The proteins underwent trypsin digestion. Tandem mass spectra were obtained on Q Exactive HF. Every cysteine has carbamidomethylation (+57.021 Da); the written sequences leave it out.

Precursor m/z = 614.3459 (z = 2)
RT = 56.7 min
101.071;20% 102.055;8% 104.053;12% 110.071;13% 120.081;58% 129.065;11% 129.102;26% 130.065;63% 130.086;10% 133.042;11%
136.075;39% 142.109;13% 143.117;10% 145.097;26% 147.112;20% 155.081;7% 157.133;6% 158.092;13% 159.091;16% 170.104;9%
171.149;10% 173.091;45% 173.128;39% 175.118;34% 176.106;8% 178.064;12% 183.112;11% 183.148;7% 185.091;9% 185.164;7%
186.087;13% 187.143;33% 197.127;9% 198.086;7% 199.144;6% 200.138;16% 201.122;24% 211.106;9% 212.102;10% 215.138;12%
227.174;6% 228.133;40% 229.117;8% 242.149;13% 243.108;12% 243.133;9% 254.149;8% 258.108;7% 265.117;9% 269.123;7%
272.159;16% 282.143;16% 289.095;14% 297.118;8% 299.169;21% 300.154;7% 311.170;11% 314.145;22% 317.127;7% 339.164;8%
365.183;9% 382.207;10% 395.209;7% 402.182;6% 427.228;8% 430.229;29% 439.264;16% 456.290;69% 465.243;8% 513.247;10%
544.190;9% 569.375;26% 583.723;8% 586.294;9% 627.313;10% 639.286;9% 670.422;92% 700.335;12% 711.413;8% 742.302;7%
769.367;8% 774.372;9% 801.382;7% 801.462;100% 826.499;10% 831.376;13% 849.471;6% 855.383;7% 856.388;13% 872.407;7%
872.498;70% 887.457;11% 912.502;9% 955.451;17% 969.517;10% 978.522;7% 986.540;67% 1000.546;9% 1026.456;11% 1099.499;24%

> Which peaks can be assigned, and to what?
175.118 is y1; 456.290 is y4; 569.375 is y5; 670.422 is y6; 801.462 is y7; 872.498 is y8; 986.540 is y9; 129.065 is b2; 242.149 is b3; 427.228 is b5; 158.092 is y1-NH3; 439.264 is y4-NH3; 969.517 is y9-NH3; 339.164 is b4-NH3; 101.071 is a2; 299.169 is int AIN; 317.127 is int NAM; 104.053 is immonium M

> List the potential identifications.
GAINAMTLPLAR (confidence 99%)